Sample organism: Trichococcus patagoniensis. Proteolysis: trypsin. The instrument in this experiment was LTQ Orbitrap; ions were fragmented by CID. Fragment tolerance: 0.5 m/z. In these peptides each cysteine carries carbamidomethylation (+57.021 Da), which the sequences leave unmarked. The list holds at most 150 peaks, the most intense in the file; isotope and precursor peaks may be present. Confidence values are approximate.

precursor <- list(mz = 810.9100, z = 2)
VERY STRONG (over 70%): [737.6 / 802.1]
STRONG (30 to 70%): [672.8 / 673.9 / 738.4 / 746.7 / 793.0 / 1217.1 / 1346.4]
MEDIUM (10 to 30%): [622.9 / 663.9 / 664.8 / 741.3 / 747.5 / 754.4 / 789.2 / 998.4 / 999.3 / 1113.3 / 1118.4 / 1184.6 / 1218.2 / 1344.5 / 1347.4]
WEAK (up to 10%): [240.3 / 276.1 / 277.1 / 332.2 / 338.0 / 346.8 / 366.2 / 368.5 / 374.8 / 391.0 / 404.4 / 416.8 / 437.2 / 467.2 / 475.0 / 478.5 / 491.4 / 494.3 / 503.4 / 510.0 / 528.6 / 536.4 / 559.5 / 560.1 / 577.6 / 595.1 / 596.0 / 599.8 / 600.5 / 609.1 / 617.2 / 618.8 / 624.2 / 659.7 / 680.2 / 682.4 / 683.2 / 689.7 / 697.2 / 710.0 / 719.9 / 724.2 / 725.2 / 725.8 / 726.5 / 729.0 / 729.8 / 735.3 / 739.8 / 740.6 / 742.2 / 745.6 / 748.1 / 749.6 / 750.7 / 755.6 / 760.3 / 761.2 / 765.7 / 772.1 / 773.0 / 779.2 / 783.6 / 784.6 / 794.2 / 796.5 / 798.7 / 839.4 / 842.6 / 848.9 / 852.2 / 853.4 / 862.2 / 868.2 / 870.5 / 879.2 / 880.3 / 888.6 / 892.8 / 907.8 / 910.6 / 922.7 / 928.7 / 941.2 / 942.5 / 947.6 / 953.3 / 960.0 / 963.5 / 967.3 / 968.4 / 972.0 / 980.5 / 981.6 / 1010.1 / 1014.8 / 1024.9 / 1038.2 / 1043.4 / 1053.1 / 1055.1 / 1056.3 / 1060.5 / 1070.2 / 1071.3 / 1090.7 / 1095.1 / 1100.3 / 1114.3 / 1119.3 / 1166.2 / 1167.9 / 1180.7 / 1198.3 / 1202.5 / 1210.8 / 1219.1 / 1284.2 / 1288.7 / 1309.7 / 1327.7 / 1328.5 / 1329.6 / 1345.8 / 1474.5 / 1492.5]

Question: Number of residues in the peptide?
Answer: 13 residues.

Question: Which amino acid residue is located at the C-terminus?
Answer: It is lysine (K).

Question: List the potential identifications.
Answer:
1) LYCADKETHVEKK | very high, 99%

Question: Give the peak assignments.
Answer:
y6+	741.3
y7+ +E	870.5
y8+ +K	998.4
y9+ +D	1113.3
y10+ +A	1184.6
y11+ +C	1344.5
y11++	672.8
y12++ +Y	754.4
b2+ +LY	277.1
b3+ +C	437.2
b5+ +AD	622.9
b7+ +KE	880.3
b9+ +TH	1118.4
b10+ +V	1217.1
b11+ +E	1346.4
b12+ +K	1474.5
b12++	737.6
y8-H2O+	980.5
y11-H2O++	663.9
b7-H2O+	862.2
b9-H2O+	1100.3
b11-H2O+	1328.5
a5+	595.1
parent-H2O++	802.1
y6+ 13C	742.2
y8+ 13C	999.3
y9+ 13C	1114.3
b9+ 13C	1119.3
b10+ 13C	1218.2
b11-H2O+ 13C	1329.6
b11+ 13C	1347.4

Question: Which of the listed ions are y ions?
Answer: y6, y7, y8, y9, y10, y11 and y12.

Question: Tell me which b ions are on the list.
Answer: b2, b3, b5, b7, b9, b10, b11 and b12.

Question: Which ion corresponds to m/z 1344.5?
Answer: At m/z 1344.5: y11+, corresponding to the last 11 residues (CADKETHVEKK), charge 1+.